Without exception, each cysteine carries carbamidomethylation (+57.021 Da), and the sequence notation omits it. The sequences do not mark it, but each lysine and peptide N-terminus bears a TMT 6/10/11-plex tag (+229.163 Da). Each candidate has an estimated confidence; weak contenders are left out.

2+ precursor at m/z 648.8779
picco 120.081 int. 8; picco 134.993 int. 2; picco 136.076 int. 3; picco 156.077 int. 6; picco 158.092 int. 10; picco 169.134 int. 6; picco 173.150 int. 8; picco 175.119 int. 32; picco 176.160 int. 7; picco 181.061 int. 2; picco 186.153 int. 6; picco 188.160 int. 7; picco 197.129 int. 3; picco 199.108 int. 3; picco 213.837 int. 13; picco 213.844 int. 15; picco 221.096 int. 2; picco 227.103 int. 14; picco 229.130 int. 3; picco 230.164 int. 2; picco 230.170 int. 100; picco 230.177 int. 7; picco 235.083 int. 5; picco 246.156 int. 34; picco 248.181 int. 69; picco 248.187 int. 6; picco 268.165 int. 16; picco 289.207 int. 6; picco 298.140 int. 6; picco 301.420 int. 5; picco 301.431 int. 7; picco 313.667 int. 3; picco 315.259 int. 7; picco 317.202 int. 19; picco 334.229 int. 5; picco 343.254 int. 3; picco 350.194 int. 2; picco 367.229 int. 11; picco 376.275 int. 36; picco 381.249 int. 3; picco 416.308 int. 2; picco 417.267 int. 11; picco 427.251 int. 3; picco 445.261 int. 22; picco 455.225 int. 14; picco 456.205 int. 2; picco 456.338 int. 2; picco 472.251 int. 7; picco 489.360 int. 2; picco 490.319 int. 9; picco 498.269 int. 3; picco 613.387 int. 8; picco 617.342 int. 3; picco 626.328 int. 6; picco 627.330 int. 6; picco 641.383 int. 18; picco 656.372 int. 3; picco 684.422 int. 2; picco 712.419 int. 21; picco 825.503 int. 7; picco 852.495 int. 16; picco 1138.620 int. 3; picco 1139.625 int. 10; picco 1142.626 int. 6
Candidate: SQPVALPEAR
How sure: confident, 99%
Lower-ranked matches: none
Formula: C54[13C]4H98N15[15N]O17
Calculated monoisotopic mass: 1295.7400 Da
Mass error: +0.9 ppm
Intensity explained: 52%
Cleavages seen: 7 of 9
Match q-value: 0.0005
Protein match: [F-actin]-monooxygenase MICAL3 (Mical3, Q8CJ19)
Position in protein: 1220-1229
Protein's organism: Mus musculus
What each peak is:
m/z 230.17: whole tag
m/z 246.16: y2
m/z 175.12: y1
m/z 445.26: b2
m/z 712.42: b5
m/z 317.20: b1
m/z 641.38: b4
m/z 852.50: y8
m/z 268.17: int. PVA
m/z 455.23: y4-NH3
m/z 417.27: a2
m/z 158.09: y1-NH3
m/z 613.39: a4
m/z 825.50: b6
m/z 472.25: y4
m/z 298.14: int. PEA
m/z 289.21: a1
m/z 229.13: y2-NH3
m/z 381.25: int. PVAL
m/z 656.37: y6
m/z 427.25: b2-H2O
m/z 684.42: a5

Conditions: The sample under study is from Mus musculus. Proteins were digested with trypsin. The instrument was Q Exactive HF, and the fragmentation method was HCD.